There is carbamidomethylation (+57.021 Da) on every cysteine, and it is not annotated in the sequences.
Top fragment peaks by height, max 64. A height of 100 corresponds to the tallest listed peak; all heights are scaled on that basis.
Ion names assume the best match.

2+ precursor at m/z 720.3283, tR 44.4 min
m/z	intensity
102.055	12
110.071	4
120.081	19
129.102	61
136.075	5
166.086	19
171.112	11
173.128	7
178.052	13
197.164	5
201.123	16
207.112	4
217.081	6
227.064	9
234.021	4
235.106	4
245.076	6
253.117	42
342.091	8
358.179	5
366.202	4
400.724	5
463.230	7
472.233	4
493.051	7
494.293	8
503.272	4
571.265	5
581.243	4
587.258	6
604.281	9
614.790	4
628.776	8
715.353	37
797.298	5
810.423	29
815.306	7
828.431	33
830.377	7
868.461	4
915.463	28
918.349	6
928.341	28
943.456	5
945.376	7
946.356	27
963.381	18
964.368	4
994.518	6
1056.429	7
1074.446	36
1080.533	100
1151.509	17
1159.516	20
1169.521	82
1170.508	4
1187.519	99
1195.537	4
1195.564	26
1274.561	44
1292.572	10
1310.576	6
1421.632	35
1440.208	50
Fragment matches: 166.086 y1 +F, 253.117 y2 +S, 366.202 y3 +L, 494.293 y4 +K, 868.461 y7 +RSM, 1080.533 y9 +PD, 1195.564 y10 +D, 1310.576 y11 +D, 245.076 b2 +ED, 815.306 b7, 946.356 b8 +M, 1074.446 b9 +K, 1187.519 b10 +L, 1274.561 b11 +S, 235.106 y2-H2O, 1292.572 y11-H2O, 227.064 b2-H2O, 342.091 b3-H2O, 797.298 b7-H2O, 928.341 b8-H2O, 1056.429 b9-H2O, 1169.521 b10-H2O, 1170.508 b10-NH3, 628.776 b11-H2O^2, 102.055 a1, 217.081 a2, 173.128 internal-LS-CO, 201.123 internal-LS, 503.272 internal-RSMK, 587.258 internal-PDRSM, 715.353 internal-PDRSMK, 120.081 imm F
Top candidate: EDDPDRSMKLSF (confident)
Cleavages seen: 9 of 11 | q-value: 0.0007 | Protein match: Chromogranin-A (Chga, P26339) | Organism: Mus musculus

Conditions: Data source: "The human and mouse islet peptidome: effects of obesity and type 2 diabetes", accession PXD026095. Organisms in this study: Homo sapiens and Mus musculus. No protease was used to prepare these peptides. Instrument = Q Exactive.